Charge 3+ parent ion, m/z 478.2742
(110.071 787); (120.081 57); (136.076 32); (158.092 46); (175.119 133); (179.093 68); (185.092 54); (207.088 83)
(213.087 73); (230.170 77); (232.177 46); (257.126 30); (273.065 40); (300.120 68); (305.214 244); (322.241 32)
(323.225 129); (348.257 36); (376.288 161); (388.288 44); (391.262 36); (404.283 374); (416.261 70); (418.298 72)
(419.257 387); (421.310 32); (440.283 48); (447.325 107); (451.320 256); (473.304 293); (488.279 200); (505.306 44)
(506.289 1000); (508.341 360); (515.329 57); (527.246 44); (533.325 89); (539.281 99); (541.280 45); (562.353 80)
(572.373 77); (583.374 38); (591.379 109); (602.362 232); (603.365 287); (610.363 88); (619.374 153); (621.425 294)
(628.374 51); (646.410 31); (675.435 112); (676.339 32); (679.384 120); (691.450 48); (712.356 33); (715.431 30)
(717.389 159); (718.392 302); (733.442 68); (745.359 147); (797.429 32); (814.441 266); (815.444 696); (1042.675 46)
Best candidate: (tmtpro)-NSLPDSVQIR
Confidence: secure, 99%
Could also be: none
Molecular formula: C55[13C]7H106N16[15N]2O20; Calculated monoisotopic mass: 1431.8006 Da; Precursor mass error: +0.1 ppm; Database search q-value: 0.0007; Protein: Eukaryotic translation initiation factor 6 (Eif6, Q3KRD8); Protein positions: 86-95; Taxon: Rattus norvegicus; Neutral mass: 1431.801 Da; Order not shown by the fragments: Q8-I9
Matched peaks:
(110.071 787) none; (120.081 57) none; (136.076 32) none; (158.092 46) y1-NH3; (175.119 133) y1; (179.093 68) none; (185.092 54) none; (207.088 83) none
(213.087 73) none; (230.170 77) none; (232.177 46) none; (257.126 30) none; (273.065 40) none; (300.120 68) PDS internal; (305.214 244) cleaved tag; (322.241 32) none
(323.225 129) none; (348.257 36) none; (376.288 161) none; (388.288 44) none; (391.262 36) a1; (404.283 374) none; (416.261 70) y3; (418.298 72) none
(419.257 387) b1; (421.310 32) none; (440.283 48) none; (447.325 107) none; (451.320 256) none; (473.304 293) none; (488.279 200) b2-H2O; (505.306 44) none
(506.289 1000) b2; (508.341 360) none; (515.329 57) y4; (527.246 44) PDSVQ internal; (533.325 89) none; (539.281 99) none; (541.280 45) none; (562.353 80) none
(572.373 77) none; (583.374 38) none; (591.379 109) a3; (602.362 232) y5; (603.365 287) none; (610.363 88) none; (619.374 153) b3; (621.425 294) none
(628.374 51) none; (646.410 31) none; (675.435 112) none; (676.339 32) none; (679.384 120) none; (691.450 48) none; (712.356 33) none; (715.431 30) none
(717.389 159) y6; (718.392 302) none; (733.442 68) none; (745.359 147) none; (797.429 32) none; (814.441 266) y7; (815.444 696) none; (1042.675 46) none

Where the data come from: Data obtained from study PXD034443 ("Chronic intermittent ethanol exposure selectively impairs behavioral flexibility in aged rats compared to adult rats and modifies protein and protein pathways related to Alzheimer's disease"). This one is from Rattus norvegicus. Conditions of this sample: material: hippocampus; time: aged (70 weeks old at start); tmt mix: ethanol gavage and water gavage rats; fraction: 22. Protein digestion was performed with trypsin. Note that the instrument was Q Exactive HF.